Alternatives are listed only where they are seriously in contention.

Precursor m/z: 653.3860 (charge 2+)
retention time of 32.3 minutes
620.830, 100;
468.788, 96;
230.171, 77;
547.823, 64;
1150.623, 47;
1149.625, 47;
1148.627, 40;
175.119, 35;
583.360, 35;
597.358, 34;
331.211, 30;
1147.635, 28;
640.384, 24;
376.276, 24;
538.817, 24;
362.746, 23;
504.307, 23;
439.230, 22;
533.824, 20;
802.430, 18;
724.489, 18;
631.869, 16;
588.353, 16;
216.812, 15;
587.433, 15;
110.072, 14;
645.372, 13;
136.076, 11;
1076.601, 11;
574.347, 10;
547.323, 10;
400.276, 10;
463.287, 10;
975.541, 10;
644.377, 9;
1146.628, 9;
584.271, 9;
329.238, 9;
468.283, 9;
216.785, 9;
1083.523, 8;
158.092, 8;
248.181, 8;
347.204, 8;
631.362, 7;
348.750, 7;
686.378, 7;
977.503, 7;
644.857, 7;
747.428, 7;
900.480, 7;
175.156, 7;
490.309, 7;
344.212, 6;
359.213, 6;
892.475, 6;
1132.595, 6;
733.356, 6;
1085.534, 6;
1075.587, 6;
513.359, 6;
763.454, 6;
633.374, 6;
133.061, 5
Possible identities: {"[TMT6plex]-ESLGWQK[TMT6plex]": "70%"}
Neutral mass: 1304.757 Da
Labelled peaks: 230.171 [whole tag] | 359.213 [b1] | 376.276 [y1] | 644.377 [precursor-H2O^2+] | 644.857 [precursor-NH3^2+] | 747.428 [y4] | 802.430 [b5]

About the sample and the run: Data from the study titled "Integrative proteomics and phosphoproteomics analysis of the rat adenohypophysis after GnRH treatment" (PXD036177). Sample origin: Rattus norvegicus. Sample details: material: adenohypophysis; multiplexed conditions: negative control and GnRH (gonadorelin) treated. Enzyme used for proteolysis: trypsin. Note that the data were acquired on Q Exactive HF with HCD fragmentation.